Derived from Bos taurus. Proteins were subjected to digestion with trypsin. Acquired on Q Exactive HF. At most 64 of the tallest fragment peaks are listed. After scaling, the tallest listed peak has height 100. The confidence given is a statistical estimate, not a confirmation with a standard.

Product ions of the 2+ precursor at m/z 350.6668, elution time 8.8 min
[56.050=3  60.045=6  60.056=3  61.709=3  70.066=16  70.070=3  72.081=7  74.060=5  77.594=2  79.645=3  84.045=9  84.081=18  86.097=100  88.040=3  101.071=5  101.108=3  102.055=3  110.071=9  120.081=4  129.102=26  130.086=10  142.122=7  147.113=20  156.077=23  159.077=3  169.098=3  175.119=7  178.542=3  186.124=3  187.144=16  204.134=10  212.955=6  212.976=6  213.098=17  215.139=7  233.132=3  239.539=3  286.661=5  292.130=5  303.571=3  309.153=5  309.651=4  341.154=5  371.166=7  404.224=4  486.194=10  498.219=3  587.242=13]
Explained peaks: y1+ 156.077, y2+ 213.098, y4+ 371.166, y5+ 486.194, y6+ 587.242, b2+ 215.139, a2+ 187.144, internal SA 159.077, imm(S) 60.045, imm(T) 74.060, imm(L/I) 86.097, imm(D) 88.040, imm(H) 110.071
Putative peptide: ITDSAGH
Estimated confidence: high
Modified residues: none
Elemental formula: C28H45N9O12
Precursor error: +0.4 ppm
From protein: Transmembrane emp24 domain-containing protein 10 (TMED10, Q5E971)
Termini: one end was not made by the enzyme
Order not shown by the fragments: S4-A5